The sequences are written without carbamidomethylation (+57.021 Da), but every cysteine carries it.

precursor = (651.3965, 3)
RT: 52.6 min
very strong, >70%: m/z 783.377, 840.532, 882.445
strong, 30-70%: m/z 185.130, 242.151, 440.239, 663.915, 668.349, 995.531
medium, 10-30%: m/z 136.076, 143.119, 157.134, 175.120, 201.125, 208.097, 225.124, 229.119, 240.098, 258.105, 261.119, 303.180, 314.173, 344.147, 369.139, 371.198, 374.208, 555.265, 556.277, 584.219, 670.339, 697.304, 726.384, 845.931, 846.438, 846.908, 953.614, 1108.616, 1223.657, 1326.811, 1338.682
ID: IAEVGGVPYLLPLVNQKK[+14.0157] (0.20) / IAEVGGVPYLLPLVNQK[+14.0157]K (0.15)
Peak labels, assuming the first: Imm-Y = 136.076, y1-H2O = 143.119, a2 = 157.134, b2 = 185.130, b3 = 314.173, internal PYL = 374.208, y11++ = 663.915, y7 = 840.532, y8 = 953.614, y11 = 1326.811

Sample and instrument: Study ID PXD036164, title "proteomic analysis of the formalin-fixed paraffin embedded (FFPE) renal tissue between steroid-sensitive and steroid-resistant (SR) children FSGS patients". Sample from Homo sapiens. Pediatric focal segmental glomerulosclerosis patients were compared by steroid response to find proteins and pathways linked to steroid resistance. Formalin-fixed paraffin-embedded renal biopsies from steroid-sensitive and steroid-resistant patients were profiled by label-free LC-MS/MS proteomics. The sample: material: kidney biopsy, formalin-fixed paraffin-embedded; clinical group: focal segmental glomerulosclerosis (children). Digestion was done with trypsin. Acquisition: HCD on Q Exactive HF.